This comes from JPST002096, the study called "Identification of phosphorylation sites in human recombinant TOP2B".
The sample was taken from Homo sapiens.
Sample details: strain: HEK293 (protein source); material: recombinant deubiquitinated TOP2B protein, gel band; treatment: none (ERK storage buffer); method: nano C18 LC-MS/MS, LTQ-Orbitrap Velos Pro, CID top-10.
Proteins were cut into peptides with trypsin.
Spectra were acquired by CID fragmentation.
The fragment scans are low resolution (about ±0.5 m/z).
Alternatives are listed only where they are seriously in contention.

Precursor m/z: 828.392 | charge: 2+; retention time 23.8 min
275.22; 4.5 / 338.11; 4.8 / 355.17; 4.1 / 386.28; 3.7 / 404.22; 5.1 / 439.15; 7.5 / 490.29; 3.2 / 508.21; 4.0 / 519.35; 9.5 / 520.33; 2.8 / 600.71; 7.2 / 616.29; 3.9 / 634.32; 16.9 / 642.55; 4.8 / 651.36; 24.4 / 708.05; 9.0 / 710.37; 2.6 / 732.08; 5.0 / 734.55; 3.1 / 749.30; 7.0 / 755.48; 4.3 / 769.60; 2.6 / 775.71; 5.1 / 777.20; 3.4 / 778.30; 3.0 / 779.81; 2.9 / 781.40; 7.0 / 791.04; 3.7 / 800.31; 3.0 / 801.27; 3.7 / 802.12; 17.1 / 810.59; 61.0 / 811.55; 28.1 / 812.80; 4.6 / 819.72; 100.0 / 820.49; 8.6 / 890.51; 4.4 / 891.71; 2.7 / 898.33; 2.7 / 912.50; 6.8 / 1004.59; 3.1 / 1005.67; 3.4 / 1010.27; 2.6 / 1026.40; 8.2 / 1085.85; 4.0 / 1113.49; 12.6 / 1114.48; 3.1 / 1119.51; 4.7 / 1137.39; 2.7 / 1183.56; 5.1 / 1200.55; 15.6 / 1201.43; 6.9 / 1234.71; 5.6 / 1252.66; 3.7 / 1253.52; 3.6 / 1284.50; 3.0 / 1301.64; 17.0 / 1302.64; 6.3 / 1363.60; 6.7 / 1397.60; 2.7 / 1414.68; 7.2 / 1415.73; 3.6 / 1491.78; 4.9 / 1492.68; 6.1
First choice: QLLTSSNYDDDEKK (99%)
PTMs: none | Molecular formula: C69H110N18O29 | Theoretical neutral mass: 1654.7686 Da | Share of listed intensity explained: 61% | Backbone bonds with an ion: 11 of 13 | Precursor neutral mass: 1654.769 Da | Order not fixed by the main ion series: Q1-L2
Fragment assignments: 275.22: y2, 404.22: y3, 519.35: y4, 634.32: y5, 749.30: y6, 912.50: y7, 1026.40: y8, 1113.49: y9, 1200.55: y10, 1301.64: y11, 651.36: y11(2+), 1414.68: y12, 708.05: y12(2+), 355.17: b3, 1252.66: b11, 386.28: y3-H2O, 616.29: y5-H2O, 1183.56: y10-NH3, 1284.50: y11-NH3, 1397.60: y12-NH3, 890.51: b8-NH3, 1004.59: b9-H2O, 1119.51: b10-H2O, 1234.71: b11-H2O, 1363.60: b12-H2O, 1491.78: b13-H2O, 1492.68: b13-NH3, 819.72: precursor-H2O(2+), 520.33: y4 iso1, 891.71: b8-NH3 iso1, 1114.48: y9 iso1, 1201.43: y10 iso1, 1253.52: b11 iso1, 1302.64: y11 iso1, 1415.73: y12 iso1